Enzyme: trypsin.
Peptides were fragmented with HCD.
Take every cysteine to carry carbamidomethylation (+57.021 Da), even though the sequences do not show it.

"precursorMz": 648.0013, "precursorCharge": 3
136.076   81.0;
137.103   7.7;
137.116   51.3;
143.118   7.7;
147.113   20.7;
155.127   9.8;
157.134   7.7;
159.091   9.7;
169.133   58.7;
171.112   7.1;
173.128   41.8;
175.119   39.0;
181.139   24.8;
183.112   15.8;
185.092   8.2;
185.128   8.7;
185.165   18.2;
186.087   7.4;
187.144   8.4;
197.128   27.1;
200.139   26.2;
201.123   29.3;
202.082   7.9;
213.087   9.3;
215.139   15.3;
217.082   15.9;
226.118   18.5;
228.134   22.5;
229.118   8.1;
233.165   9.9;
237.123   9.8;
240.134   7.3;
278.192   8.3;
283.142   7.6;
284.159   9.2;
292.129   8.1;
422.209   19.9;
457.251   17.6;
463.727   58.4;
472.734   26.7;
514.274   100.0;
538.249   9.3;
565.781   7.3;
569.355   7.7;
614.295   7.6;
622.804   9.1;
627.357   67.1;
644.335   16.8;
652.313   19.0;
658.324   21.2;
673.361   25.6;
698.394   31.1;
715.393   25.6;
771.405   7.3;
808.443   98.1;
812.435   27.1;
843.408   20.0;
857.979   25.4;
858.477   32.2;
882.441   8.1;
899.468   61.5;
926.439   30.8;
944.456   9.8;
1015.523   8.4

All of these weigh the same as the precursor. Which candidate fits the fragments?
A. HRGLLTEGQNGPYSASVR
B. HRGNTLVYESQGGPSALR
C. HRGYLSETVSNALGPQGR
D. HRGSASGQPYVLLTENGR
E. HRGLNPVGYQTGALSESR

C - HRGYLSETVSNALGPQGR. Matched fragment ions of the b and y series: 1 for A, 1 for B, 14 for C, 1 for D and 1 for E.

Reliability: very strong
Fragment ions: imm. Y (136.076); int. LG-CO (143.118); int. AL-CO (157.134); int. LG (171.112); int. LS-CO (173.128); y1 (175.119); int. LS-H2O (183.112); int. AL (185.128); int. NA (186.087); int. LS (201.123); int. SN (202.082); int. SE (217.082); int. PQ (226.118); int. GPQ (283.142); b7++ (422.209); y4 (457.251); b8-H2O++ (463.727); b8++ (472.734); y5 (514.274); b10++ (565.781); b11-NH3++ (614.295); b11++ (622.804); y6 (627.357); b12++ (658.324); y7 (698.394); y8 (812.435); b7 (843.408); y9-NH3 (882.441); y9 (899.468); b8-H2O (926.439); b8 (944.456)